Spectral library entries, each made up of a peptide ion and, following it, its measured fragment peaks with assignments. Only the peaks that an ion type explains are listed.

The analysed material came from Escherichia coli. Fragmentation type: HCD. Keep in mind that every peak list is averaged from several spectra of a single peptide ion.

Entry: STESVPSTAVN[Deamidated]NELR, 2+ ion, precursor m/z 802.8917
158.0924 / 0.10 = y1-NH3
161.0916 / 0.18 = a2
171.0760 / 0.36 = b2-H2O
175.1186 / 0.50 = y1
185.0913 / 0.10 = int(PS)
189.0859 / 0.41 = b2
197.1287 / 0.10 = int(VP)
199.0711 / 0.18 = int(ES-H2O)
215.1397 / 0.18 = int(EL-CO)
217.0807 / 0.08 = int(ES)
231.0967 / 0.08 = int(TE)
243.1326 / 0.08 = int(EL)
288.2021 / 0.31 = y2
300.1194 / 0.36 = b3-H2O
318.1295 / 0.12 = b3
387.1491 / 0.43 = b4-H2O
405.1614 / 0.13 = b4
486.2181 / 0.11 = b5-H2O
531.2879 / 0.76 = y4
646.3141 / 0.34 = y5
745.3858 / 0.07 = y6
1083.5509 / 0.11 = y10-H2O
1084.5383 / 0.08 = y10-H2O 13C
1101.5525 / 1.00 = y10
Chance of being right: 95%

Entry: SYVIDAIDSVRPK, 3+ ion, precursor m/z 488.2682
129.1024 / 0.45 = y1-H2O
130.0863 / 0.27 = y1-NH3
136.0758 / 0.74 = imm. Y
147.1128 / 0.46 = y1
223.1077 / 1.00 = a2
244.1652 / 0.12 = y2
251.1032 / 0.28 = b2
586.3663 / 0.16 = y5
701.3954 / 0.31 = y6
1000.5415 / 0.20 = y9
Chance of being right: 99%

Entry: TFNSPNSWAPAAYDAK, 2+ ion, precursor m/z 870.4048
120.0807 / 0.08 = imm. F
129.1024 / 0.07 = y1-H2O
136.0756 / 0.16 = imm. Y
147.1127 / 0.09 = y1
174.0871 / 0.08 = int(NS-CO)
202.0822 / 0.25 = int(NS)
212.1028 / 0.15 = int(PN)
218.1499 / 0.17 = y2
221.1283 / 0.70 = a2
249.1232 / 0.35 = b2
262.1176 / 0.07 = int(FN)
333.1766 / 0.16 = y3
363.1658 / 0.15 = b3
432.1870 / 0.06 = b4-H2O
450.1983 / 0.12 = b4
496.2404 / 0.16 = y4
518.2243 / 0.14 = int(PAAYD)
567.2773 / 0.13 = y5
645.8076 / 0.04 = y12^2+
717.3542 / 0.05 = y7-H2O
735.3664 / 1.00 = y7
806.4031 / 0.46 = y8
992.4828 / 0.15 = y9
1079.5142 / 0.16 = y10
1193.5613 / 0.08 = y11
1290.6110 / 0.36 = y12
1377.6461 / 0.06 = y13
1491.6823 / 0.05 = y14
Chance of being right: 99%